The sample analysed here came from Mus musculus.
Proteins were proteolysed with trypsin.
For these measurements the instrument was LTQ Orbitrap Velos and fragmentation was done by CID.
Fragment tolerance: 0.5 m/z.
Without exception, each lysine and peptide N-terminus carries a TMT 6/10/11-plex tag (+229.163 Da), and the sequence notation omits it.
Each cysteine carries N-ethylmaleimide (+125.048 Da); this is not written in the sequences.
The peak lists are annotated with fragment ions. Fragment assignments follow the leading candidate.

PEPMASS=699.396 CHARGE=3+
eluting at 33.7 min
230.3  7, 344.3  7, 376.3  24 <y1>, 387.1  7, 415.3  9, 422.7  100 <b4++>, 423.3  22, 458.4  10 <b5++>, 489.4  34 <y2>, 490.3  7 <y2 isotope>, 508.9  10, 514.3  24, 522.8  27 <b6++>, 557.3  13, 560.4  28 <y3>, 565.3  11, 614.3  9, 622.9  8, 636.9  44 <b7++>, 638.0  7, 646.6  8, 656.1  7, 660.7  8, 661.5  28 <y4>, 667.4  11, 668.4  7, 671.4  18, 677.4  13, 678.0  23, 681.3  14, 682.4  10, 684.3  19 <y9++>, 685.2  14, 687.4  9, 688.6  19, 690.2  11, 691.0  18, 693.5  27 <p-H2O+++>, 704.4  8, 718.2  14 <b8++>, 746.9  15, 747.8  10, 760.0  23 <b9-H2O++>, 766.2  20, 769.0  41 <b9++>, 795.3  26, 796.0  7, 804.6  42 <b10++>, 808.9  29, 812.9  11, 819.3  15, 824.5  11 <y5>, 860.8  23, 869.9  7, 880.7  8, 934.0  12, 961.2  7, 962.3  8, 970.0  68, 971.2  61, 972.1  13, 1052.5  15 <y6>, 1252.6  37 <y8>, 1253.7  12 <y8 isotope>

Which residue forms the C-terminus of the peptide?
Lysine (K)

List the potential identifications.
1. AKADAECYTALK (firm, 99%)

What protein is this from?
Erlin-2 (Erlin2, Q8BFZ9), residues 256 to 267.

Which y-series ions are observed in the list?
y1, y2, y3, y4, y5, y6, y8 and y9.

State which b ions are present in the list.
b4, b5, b6, b7, b8, b9 and b10.